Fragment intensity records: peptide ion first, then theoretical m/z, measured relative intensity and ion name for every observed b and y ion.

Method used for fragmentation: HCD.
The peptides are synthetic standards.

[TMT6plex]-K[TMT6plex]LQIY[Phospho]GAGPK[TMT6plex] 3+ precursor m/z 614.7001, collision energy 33
237.168/60 = y2++
265.679/30 = y3++
294.218/160 = b1++
350.760/370 = b2++
376.276/190 = y1+
414.789/999 = b3++
471.331/430 = b4++
473.328/290 = y2+
507.765/40 = y7++
530.350/370 = y3+
587.428/60 = b1+
592.846/450 = b5++
601.387/110 = y4+
621.357/250 = b6++
656.875/340 = b7++
658.409/300 = y5+
685.386/290 = b8++
700.512/60 = b2+
828.571/40 = b3+
901.438/260 = y6+
1014.522/150 = y7+
1255.665/30 = y9+

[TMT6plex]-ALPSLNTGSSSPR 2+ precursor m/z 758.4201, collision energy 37
175.119/70 = y1+
272.172/110 = y2+
301.207/999 = b1+
359.204/40 = y3+
414.291/649 = b2+
446.236/30 = y4+
511.344/20 = b3+
533.268/20 = y5+
551.778/30 = y11++
590.289/60 = y6+
598.376/100 = b4+
608.320/20 = y12++
691.337/60 = y7+
711.460/100 = b5+
805.380/80 = y8+
825.503/90 = b6+
918.464/50 = y9+
926.551/30 = b7+
983.572/30 = b8+
1005.496/80 = y10+
1070.604/30 = b9+
1102.549/929 = y11+
1157.636/30 = b10+
1215.633/190 = y12+
1244.668/30 = b11+

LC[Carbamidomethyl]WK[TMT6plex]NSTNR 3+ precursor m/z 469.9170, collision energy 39
175.119/360 = y1+
274.122/170 = b2+
289.162/50 = y2+
390.210/130 = y3+
409.233/10 = b4++
474.775/490 = y6++
477.242/160 = y4+
567.815/999 = y7++
591.284/280 = y5+
647.830/390 = y8++

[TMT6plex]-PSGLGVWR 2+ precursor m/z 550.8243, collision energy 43
175.119/899 = y1+
361.198/150 = y2+
414.255/100 = b2+
460.267/30 = y3+
471.276/300 = b3+
517.288/90 = y4+
584.361/260 = b4+
630.372/30 = y5+
641.382/999 = b5+
687.394/90 = y6+
740.450/250 = b6+
774.426/110 = y7+

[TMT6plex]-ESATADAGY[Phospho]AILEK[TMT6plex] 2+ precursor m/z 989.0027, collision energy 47
359.213/999 = b1+
376.276/869 = y1+
446.245/819 = b2+
505.318/390 = y2+
517.282/460 = b3+
618.330/330 = b4+
689.367/200 = b5+
804.394/779 = b6+
875.431/160 = b7+
932.452/350 = b8+
1175.482/70 = b9+

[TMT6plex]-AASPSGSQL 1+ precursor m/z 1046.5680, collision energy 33
260.160/30 = y2+
301.207/330 = b1+
347.193/20 = y3+
372.244/549 = b2+
404.214/20 = y4+
459.276/999 = b3+
491.246/20 = y5+
556.329/20 = b4+
588.299/460 = y6+
643.361/190 = b5+
675.331/120 = y7+
700.383/160 = b6+
746.368/30 = y8+
787.415/240 = b7+
915.473/230 = b8+